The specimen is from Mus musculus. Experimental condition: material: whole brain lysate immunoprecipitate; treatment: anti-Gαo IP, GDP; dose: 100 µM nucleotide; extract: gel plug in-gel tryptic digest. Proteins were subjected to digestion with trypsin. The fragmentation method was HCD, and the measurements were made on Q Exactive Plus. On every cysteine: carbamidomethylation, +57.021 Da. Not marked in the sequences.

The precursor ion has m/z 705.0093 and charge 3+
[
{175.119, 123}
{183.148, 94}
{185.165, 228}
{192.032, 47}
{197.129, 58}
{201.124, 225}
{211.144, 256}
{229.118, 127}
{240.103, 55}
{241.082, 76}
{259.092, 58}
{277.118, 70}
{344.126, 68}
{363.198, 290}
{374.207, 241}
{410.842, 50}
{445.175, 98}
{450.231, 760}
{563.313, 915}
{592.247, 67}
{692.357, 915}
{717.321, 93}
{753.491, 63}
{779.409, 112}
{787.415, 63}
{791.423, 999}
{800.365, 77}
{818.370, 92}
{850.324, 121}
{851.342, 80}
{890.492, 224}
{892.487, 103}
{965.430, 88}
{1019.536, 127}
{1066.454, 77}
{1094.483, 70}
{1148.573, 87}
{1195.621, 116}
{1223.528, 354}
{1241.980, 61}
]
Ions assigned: 175.119 (y1 +R), 363.198 (y3 +ST), 450.231 (y4 +S), 563.313 (y5 +L), 692.357 (y6 +E), 791.423 (y7 +V), 890.492 (y8 +V), 1019.536 (y9 +E), 1148.573 (y10 +E), 211.144 (b2 +PL), 374.207 (b3 +Y), 717.321 (b6 +PMD), 818.370 (b7 +T), 1094.483 (b9 +FE), 1223.528 (b10 +E), 800.365 (b7-H2O), 183.148 (a2), 201.124 (internal LS), 229.118 (internal EV), 241.082 (internal EE-H2O), 259.092 (internal EE), 277.118 (internal FE), 344.126 (internal PMD), 445.175 (internal PMDT)
Leading candidate: PLYPMDTFEEVVELSSTR
ID confidence: confident
Mods: none
Calculated monoisotopic mass: 2112.0085 Da
Error: -1.2 ppm
Share of listed intensity explained: 82%
Bond coverage: 13 of 17
From protein: BTB/POZ domain-containing protein KCTD6 (Kctd6, Q8BNL5)
Species: Mus musculus
Neutral mass: 2112.006 Da